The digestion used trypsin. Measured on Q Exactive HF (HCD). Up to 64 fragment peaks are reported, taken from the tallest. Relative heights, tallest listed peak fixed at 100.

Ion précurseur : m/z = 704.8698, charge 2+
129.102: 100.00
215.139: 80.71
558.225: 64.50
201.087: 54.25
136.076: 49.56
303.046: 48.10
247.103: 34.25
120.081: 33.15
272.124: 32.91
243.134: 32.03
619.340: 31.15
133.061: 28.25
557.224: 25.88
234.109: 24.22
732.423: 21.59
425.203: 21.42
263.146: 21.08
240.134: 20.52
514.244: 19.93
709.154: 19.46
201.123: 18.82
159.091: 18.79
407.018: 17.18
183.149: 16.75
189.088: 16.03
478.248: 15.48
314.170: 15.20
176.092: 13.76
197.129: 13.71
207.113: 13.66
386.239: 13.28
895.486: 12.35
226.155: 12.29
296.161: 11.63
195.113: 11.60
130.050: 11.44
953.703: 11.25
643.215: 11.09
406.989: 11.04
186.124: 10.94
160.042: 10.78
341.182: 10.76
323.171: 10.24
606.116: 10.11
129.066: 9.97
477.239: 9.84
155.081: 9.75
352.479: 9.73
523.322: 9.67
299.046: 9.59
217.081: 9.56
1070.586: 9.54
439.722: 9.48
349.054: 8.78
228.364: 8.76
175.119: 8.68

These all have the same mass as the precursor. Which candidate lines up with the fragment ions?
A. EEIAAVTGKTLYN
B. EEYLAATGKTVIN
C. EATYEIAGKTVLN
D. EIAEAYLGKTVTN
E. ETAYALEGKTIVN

D.

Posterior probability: 99%
Fragment ions:
* 133.061 = y(1)
* 136.076 = imm. Y
* 215.139 = a(2)
* 217.081 = y(2)-NH3
* 234.109 = y(2)
* 243.134 = b(2)
* 272.124 = internal-AEA
* 296.161 = b(3)-H2O
* 314.170 = b(3)
* 386.239 = internal-GKTV
* 425.203 = b(4)-H2O
* 514.244 = b(5)
* 619.340 = y(6)
* 732.423 = y(7)
* 895.486 = y(8)